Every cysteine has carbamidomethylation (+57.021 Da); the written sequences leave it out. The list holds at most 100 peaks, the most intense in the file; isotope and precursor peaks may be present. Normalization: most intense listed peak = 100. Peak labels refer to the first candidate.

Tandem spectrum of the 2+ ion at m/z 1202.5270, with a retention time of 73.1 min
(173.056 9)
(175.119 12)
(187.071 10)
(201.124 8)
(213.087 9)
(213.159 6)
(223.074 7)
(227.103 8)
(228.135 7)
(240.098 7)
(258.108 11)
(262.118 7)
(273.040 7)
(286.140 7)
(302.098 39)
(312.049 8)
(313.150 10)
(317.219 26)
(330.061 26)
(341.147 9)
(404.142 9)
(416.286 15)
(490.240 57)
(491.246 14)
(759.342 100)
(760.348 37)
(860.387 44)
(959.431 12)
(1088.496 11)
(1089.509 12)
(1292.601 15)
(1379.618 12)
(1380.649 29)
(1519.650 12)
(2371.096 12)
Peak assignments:
175.119	y1
490.240	y3
759.342	y6
860.387	y7
1088.496	y9
1292.601	y11
1379.618	y12
173.056	b2
302.098	b3
187.071	GE internal
201.124	VT internal
262.118	FN internal
286.140	GEV internal
491.246	y3 iso1
760.348	y6 iso1
1089.509	y9 iso1
Possible identities: {"DGEVTDFNFSGFEVTPGDWER": "fairly confident, 90%"}
Monoisotopic mass: 2403.0291 Da
Order not shown by the fragments: D1-G2, V4-F9, G11-F12, E13-V14, P16-D18, W19-E20

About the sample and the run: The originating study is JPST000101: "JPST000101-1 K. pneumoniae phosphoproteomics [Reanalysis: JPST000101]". Organism of origin: Klebsiella pneumoniae. The peptides result from digestion with trypsin. Instrument: TripleTOF 5600.